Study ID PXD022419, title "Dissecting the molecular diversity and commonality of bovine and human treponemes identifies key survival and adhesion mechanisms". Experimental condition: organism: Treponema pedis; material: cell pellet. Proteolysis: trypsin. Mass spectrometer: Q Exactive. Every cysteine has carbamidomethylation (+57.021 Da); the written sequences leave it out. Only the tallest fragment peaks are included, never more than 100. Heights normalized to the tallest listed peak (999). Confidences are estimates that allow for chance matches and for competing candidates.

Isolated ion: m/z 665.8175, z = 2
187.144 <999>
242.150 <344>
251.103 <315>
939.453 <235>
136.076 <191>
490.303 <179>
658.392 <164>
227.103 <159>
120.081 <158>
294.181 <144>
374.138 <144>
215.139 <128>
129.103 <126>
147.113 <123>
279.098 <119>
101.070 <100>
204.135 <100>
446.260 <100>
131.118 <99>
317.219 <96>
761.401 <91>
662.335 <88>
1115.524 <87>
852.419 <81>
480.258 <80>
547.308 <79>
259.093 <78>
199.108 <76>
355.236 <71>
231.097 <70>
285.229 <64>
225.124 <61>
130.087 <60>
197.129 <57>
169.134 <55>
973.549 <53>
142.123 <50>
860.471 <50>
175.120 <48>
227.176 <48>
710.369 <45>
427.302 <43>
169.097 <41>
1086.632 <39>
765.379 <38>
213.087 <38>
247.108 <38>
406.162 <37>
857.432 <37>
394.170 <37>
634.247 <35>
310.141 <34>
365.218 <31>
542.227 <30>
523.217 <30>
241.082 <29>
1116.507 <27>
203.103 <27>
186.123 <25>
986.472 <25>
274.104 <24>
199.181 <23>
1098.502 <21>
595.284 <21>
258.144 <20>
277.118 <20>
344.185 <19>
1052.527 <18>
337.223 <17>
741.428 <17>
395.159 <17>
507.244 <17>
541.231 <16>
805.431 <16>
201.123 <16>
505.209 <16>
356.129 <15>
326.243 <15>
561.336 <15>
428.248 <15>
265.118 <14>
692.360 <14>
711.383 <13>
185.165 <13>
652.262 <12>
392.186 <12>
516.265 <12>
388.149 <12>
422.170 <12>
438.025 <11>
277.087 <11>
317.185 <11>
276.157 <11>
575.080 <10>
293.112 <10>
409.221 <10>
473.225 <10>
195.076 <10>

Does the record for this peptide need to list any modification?
No.

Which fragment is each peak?
175.120: y1 | 409.221: y3 | 480.258: y4 | 595.284: y5 | 765.379: y7 | 852.419: y8 | 939.453: y9 | 1052.527: y10 | 279.098: b2 | 392.186: b3 | 251.103: a2 | 136.076: imm. Y

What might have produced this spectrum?
DYLSSGLDAYAR (0.99)
Probable second peptide in the scan: TIEEFYTELGK, 2+, precursor 665.34. Ions: 147.113: y1 | 204.135: y2 | 215.139: b2 | 317.219: y3 | 344.185: b3 | 446.260: y4 | 473.225: b4 | 547.308: y5 | 710.369: y6 | 1115.524: y9